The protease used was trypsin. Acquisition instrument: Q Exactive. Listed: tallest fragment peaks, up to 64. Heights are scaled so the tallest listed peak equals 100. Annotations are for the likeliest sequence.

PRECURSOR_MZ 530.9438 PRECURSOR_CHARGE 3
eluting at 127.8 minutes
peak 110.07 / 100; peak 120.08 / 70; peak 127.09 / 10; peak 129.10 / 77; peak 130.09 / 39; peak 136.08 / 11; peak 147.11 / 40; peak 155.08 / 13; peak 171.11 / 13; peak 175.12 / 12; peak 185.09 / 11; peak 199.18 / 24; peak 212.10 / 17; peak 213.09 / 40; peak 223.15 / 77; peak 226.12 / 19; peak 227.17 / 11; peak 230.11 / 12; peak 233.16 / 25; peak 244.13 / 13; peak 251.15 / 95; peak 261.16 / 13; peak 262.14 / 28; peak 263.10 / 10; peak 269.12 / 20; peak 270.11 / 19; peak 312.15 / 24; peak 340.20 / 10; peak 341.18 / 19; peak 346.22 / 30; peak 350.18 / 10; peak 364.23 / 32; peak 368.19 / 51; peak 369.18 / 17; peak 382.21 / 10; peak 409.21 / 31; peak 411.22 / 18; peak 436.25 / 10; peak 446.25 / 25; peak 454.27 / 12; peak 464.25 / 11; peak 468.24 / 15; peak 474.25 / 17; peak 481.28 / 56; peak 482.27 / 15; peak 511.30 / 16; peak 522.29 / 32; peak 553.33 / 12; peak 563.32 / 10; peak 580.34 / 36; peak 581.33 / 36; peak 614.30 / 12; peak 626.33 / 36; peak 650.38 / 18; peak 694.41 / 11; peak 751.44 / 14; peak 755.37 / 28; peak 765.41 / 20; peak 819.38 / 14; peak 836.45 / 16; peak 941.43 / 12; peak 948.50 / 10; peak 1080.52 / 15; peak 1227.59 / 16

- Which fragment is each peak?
  y1 +K = 147.11; y2 +D = 262.14; y3 +F = 409.21; y4 +L = 522.29; y5 +K = 650.38; y6 +D = 765.41; y7 +A = 836.45; y9 +DE = 1080.52; y10 +F = 1227.59; y10²⁺ = 614.30; b2 +HL = 251.15; b3 +I = 364.23; b4 +F = 511.30; b5 +D = 626.33; b6 +E = 755.37; b8 +AD = 941.43; y1-H2O = 129.10; y1-NH3 = 130.09; y2-H2O = 244.13; y8-H2O²⁺ = 474.25; b3-H2O = 346.22; a2 = 223.15; int. LI-CO = 199.18; int. LI = 227.17; int. IF-CO = 233.16; int. IF = 261.16; int. FD = 263.10; imm. H = 110.07; imm. F = 120.08

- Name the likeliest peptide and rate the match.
  #1 HLIFDEADKLFDK	0.99

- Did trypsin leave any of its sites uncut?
  The sequence shows 1: after K9.

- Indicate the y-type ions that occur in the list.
  y1, y2, y3, y4, y5, y6, y7, y9 and y10.